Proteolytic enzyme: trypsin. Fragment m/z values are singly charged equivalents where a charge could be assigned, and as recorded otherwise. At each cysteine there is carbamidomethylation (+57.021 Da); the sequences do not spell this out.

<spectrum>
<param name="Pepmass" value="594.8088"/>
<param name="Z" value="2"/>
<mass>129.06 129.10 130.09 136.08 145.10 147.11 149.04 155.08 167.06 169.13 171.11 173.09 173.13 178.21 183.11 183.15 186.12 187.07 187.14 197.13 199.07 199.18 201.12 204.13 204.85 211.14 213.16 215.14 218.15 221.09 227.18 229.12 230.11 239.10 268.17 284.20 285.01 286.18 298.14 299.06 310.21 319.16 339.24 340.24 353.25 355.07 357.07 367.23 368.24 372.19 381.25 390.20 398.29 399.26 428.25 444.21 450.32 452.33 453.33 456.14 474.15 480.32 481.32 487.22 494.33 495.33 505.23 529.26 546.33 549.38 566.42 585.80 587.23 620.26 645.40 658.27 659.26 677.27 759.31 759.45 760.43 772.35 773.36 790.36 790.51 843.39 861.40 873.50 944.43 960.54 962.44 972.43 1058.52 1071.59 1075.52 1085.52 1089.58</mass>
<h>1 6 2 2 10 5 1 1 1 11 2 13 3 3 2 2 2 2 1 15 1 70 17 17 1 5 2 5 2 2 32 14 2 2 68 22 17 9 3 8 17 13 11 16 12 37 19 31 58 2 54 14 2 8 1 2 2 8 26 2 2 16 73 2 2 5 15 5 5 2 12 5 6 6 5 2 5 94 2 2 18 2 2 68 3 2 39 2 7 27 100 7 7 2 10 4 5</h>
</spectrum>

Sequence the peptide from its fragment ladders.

The neutral mass of the precursor (m/z 594.8088, 2+) is 1187.603 Da.

y series, reading in from the C-terminus, initial value water plus a proton (19.018):
y1 147.11: +128.09 = K
y2 204.13: +57.02 = G
y3 319.16: +115.03 = D
y4 390.20: +71.04 = A
y5 505.23: +115.03 = D
y6 620.26: +115.03 = D
y7 677.27: +57.01 = G
y8 790.36: +113.09 = L/I
y9 861.40: +71.04 = A
y10 962.44: +101.04 = T
Last y ion to MH+: 226.17 = tentatively L/I + L/I

In the b series, reading runs from the N-terminus and begins at a proton (1.007):
b2 227.18: +226.17 = tentatively L/I + L/I
b4 399.26: +172.08 = possibly A + T (order not shown)

Sequence with mass gaps: <226.17>TALGDDADGK. Each L may be isoleucine.

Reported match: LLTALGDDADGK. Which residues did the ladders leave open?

LL accounts for the 226.17 gap (calc. 226.168).
Its calculated mass is 1187.603 Da, and the precursor gives 1187.603.

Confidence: confident
Assigned peaks:
m/z 147.11: y1 +K
m/z 204.13: y2 +G
m/z 319.16: y3 +D
m/z 390.20: y4 +A
m/z 505.23: y5 +D
m/z 620.26: y6 +D
m/z 677.27: y7 +G
m/z 790.36: y8 +L
m/z 861.40: y9 +A
m/z 962.44: y10 +T
m/z 227.18: b2 +LL
m/z 399.26: b4 +TA
m/z 129.10: y1-H2O
m/z 130.09: y1-NH3
m/z 186.12: y2-H2O
m/z 372.19: y4-H2O
m/z 487.22: y5-H2O
m/z 659.26: y7-H2O
m/z 772.35: y8-H2O
m/z 843.39: y9-H2O
m/z 944.43: y10-H2O
m/z 529.26: y11-H2O++
m/z 310.21: b3-H2O
m/z 381.25: b4-H2O
m/z 494.33: b5-H2O
m/z 199.18: a2
m/z 585.80: prec-H2O++
m/z 145.10: internal TA-CO
m/z 155.08: internal TA-H2O
m/z 171.11: internal LG
m/z 173.09: internal TA
m/z 187.07: internal DA
m/z 187.14: internal LT-CO
m/z 197.13: internal LT-H2O
m/z 215.14: internal LT
m/z 268.17: internal LTA-H2O
m/z 286.18: internal LTA